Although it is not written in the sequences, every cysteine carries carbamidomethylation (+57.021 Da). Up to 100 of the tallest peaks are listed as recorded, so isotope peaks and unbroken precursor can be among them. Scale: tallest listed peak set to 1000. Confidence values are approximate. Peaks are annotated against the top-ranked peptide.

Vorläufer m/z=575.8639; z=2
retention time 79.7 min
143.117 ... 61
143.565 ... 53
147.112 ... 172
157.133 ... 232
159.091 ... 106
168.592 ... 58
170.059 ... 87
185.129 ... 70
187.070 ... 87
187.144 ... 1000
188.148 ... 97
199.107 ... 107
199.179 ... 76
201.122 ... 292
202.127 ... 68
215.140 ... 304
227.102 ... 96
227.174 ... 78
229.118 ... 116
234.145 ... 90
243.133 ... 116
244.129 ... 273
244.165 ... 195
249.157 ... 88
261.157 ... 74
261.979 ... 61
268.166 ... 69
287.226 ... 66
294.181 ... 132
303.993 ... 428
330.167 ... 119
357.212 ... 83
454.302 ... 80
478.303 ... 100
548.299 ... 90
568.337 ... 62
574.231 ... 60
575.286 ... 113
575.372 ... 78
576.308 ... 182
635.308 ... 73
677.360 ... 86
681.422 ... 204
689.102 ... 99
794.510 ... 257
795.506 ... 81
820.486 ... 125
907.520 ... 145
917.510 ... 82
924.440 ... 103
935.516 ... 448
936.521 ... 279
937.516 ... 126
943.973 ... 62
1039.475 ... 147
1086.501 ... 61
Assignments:
244.13,b3
794.51,y7
681.42,y6
244.17,y2
147.11,y1
357.21,b4
795.51,y7 iso1
454.30,y4
568.34,y5
Candidate sequences:
#1 SGVILLNPIPK | confident
Mods: none | Molecular formula: C54H95N13O14 | Calculated mass: 1149.7121 Da | Precursor mass error: +1.0 ppm | Explained intensity: 17% | Backbone bonds with an ion: 7 of 10 | Neutral mass: 1149.713 Da | Residues the ladder does not order: S1-V3, P8-I9

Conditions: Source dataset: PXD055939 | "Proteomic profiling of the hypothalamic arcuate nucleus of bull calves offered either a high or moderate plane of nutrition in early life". The sample is from Bos taurus. The study asks how a high versus moderate plane of nutrition from 2 to 12 weeks of age affects the proteome of the hypothalamic arcuate nucleus in dairy bull calves, in the context of earlier reproductive development. Arcuate nucleus tissue was collected at 12 weeks of age from calves in both diet groups and analysed by label-free proteomics, alongside miRNA and mRNA sequencing. Recorded for this sample: material: hypothalamic arcuate nucleus. Digestion was done with trypsin. Acquired on Q Exactive HF with HCD.